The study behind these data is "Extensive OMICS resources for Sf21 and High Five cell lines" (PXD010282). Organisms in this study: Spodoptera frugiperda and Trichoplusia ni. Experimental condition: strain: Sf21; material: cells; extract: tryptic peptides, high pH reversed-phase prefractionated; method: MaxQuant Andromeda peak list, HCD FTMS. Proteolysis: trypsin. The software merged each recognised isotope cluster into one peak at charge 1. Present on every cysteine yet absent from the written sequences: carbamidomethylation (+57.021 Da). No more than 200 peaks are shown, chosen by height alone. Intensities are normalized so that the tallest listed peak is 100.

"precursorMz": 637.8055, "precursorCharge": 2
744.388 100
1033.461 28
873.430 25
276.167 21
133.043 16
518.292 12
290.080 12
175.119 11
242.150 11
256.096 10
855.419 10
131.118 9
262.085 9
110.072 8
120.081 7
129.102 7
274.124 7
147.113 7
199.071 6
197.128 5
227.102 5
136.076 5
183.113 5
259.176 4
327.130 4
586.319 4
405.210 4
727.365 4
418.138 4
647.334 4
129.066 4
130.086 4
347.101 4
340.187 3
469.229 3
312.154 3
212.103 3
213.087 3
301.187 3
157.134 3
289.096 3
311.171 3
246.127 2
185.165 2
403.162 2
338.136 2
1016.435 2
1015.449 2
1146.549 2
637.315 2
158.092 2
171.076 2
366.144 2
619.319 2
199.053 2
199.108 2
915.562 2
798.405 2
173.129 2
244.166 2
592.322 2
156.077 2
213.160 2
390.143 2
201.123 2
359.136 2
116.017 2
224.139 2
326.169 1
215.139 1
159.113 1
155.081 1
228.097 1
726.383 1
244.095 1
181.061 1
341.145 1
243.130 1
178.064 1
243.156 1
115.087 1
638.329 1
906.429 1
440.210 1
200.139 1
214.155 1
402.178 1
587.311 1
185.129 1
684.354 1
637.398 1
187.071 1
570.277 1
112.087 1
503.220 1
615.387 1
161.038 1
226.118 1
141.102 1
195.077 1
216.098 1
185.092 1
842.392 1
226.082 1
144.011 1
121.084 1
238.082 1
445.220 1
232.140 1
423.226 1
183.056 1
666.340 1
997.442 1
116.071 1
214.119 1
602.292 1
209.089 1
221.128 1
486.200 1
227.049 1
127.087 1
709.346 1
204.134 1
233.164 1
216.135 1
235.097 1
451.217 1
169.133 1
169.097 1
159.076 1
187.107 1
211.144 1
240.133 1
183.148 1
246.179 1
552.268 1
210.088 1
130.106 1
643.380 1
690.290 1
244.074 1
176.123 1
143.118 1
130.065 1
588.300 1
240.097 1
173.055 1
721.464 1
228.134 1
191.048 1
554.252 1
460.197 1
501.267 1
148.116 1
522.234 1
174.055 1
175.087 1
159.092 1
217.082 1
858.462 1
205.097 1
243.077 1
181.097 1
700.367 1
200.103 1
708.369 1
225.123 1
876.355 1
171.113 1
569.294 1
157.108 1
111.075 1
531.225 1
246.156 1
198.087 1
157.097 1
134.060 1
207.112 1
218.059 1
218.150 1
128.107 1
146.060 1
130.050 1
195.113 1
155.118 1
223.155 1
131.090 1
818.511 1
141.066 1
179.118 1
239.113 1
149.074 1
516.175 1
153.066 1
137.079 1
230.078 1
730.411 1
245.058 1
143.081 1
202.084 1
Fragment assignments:
  175.119 y_1 +R
  276.167 y_2 +T
  405.210 y_3 +E
  518.292 y_4 +L
  647.334 y_5 +E
  744.388 y_6 +P
  873.430 y_7 +E
  1033.461 y_8 +C
  1146.549 y_9 +L
  129.066 b_2 +GA
  242.150 b_3 +L
  402.178 b_4 +C
  531.225 b_5 +E
  157.108 y_1-18
  158.092 y_1-17
  501.267 y_4-17
  726.383 y_6-18
  727.365 y_6-17
  855.419 y_7-18
  1015.449 y_8-18
  1016.435 y_8-17
  224.139 b_3-18
  214.155 a_3
  157.134 int(AL-28)
  185.129 int(AL)
  199.108 int(EP-28)
  227.102 int(EP)
  246.127 int(LC-28)
  262.085 int(CE-28)
  274.124 int(LC)
  290.080 int(CE)
  340.187 int(PEL)
  403.162 int(LCE)
  469.229 int(EPEL)
  516.175 int(CEPE)
  570.277 int(PELET)
  112.087 imm(R-17)
  133.043 imm(C(cam))
  176.123 y_1 iso1
  243.156 b_3 iso1
Suggested sequence: GALCEPELETR 99%
PTMs: only the fixed ones | Formula: C52H87N15O20S | Precursor error: -0.6 ppm | Explained intensity: 58% | Bonds covered: 9 of 10 | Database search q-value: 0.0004 | Order taken from the database: G1-A2